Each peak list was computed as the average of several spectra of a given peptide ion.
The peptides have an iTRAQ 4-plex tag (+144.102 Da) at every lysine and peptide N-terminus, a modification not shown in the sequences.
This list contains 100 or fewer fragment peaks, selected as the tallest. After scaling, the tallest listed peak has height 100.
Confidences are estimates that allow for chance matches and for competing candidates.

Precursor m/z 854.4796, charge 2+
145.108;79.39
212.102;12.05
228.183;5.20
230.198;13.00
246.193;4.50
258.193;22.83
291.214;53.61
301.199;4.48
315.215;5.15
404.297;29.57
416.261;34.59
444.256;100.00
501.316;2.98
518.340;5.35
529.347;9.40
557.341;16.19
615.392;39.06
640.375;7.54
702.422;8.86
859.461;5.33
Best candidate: IGEITSGGFSPNLK
ID confidence: very strong, 99%
Chemical formula: C71[13C]6H126N18[15N]2O23
Calculated monoisotopic mass: 1706.9447 Da
Share of listed intensity explained: 97%
Protein match: Aminomethyltransferase, mitochondrial (GDCST, O65396)
Position in protein: 349-362
Protein's organism: Arabidopsis thaliana
Order not fixed by the main ion series: T5-G8
Peak assignments: b3 at 444.26, tag ion at 145.11, y1 at 291.21, y4 at 615.39, a3 at 416.26, y2 at 404.30, b1 at 258.19, b4 at 557.34, a1 at 230.20, int(PN) at 212.10, a4 at 529.35, y5 at 702.42, b5-H2O at 640.38, y3 at 518.34, b8 at 859.46, b2 at 315.22, y3-NH3 at 501.32

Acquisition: The origin of the sample is Arabidopsis thaliana. Fragmentation = HCD.